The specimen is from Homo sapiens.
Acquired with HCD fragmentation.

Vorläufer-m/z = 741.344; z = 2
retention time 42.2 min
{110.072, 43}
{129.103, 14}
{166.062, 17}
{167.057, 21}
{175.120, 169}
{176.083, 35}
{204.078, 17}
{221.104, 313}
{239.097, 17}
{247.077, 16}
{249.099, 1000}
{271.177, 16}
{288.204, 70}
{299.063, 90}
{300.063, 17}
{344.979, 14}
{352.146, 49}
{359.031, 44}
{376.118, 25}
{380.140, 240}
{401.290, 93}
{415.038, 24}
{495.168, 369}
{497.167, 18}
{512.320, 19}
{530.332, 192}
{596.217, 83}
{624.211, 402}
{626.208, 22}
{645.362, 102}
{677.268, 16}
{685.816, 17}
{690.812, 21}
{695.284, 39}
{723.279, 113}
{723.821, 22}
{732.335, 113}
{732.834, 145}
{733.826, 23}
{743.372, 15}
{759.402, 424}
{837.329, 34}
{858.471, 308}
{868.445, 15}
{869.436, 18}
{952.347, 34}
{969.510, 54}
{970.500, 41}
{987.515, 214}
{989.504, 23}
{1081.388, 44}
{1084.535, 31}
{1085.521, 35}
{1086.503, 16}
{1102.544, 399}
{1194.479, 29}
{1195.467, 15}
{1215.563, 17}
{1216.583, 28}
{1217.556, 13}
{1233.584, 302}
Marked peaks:
175.12 y1 +R
288.20 y2 +I
401.29 y3 +L
530.33 y4 +E
645.36 y5 +D
759.40 y6 +N
858.47 y7 +V
987.52 y8 +E
1102.54 y9 +D
1233.58 y10 +M
249.10 b2 +[-17.0265]-QH
380.14 b3 +M
495.17 b4 +D
624.21 b5 +E
723.28 b6 +V
837.33 b7 +N
952.35 b8 +D
1081.39 b9 +E
1194.48 b10 +L
271.18 y2-NH3
512.32 y4-H2O
969.51 y8-H2O
1084.54 y9-H2O
1085.52 y9-NH3
1215.56 y10-H2O
221.10 a2
352.15 a3
596.22 a5
695.28 a6
732.34 p-H2O(2+)
732.83 p-NH3(2+)
247.08 internal MD
376.12 internal MDE
110.07 imm. H
Possible identities: {"[-17.0265]-QHMDEVNDELIR": 0.99}
Modifications: cyclisation to pyroglutamate on the N-terminus
Molecular formula: C61H96N18O23S
Calculated monoisotopic mass: 1480.6616 Da
Intensity explained: 90%
Protein: Epidermal growth factor receptor kinase substrate 8-like protein 2 (EPS8L2, Q9H6S3)
Position in protein: 588-599
Taxon: Homo sapiens
Neutral mass: 1480.673 Da
Residues the ladder does not order: Q1-H2